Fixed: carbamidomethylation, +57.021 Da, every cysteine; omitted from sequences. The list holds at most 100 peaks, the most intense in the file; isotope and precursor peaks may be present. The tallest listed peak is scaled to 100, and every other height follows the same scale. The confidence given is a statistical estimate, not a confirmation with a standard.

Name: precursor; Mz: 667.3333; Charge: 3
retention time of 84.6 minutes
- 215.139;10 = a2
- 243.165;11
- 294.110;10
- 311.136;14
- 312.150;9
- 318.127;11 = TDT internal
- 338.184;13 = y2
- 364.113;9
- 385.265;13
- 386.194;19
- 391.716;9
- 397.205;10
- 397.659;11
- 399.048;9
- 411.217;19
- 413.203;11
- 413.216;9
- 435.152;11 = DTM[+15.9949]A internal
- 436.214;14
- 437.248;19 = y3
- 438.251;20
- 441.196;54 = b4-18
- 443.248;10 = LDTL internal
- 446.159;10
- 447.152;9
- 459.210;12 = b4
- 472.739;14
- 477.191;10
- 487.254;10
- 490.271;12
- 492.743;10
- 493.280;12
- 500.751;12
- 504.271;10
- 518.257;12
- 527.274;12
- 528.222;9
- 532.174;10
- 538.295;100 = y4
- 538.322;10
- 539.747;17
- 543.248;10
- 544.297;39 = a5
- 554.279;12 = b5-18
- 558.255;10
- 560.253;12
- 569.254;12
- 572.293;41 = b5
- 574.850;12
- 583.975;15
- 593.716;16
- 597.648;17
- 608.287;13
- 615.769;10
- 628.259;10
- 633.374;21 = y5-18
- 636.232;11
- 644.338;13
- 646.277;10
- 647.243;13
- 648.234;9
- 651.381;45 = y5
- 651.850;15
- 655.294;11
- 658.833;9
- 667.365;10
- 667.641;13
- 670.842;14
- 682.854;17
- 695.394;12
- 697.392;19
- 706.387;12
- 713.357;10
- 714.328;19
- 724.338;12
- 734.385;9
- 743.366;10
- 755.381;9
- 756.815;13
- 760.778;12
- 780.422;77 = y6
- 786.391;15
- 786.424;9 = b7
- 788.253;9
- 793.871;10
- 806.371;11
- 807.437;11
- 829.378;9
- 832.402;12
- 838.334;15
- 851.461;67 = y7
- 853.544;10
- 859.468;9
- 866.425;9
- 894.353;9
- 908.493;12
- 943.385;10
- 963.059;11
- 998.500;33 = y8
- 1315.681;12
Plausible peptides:
1. ELDTLITDTM[+15.9949]AELTVYR, high, 99%
Molecular formula: C86H142N20O32S | Calculated mass: 1998.9820 Da | Share of listed intensity explained: 38% | From protein: Apolipoprotein E (apoe, A0A8K9XM43) | Residues: 77-93 | Neutral mass: 1998.978 Da | Order not shown by the fragments: E1-T4, I6-T7, D8-T9, Y16-R17

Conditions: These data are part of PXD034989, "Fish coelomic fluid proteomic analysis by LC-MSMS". Peptides were produced with trypsin as the protease. Run on timsTOF Pro.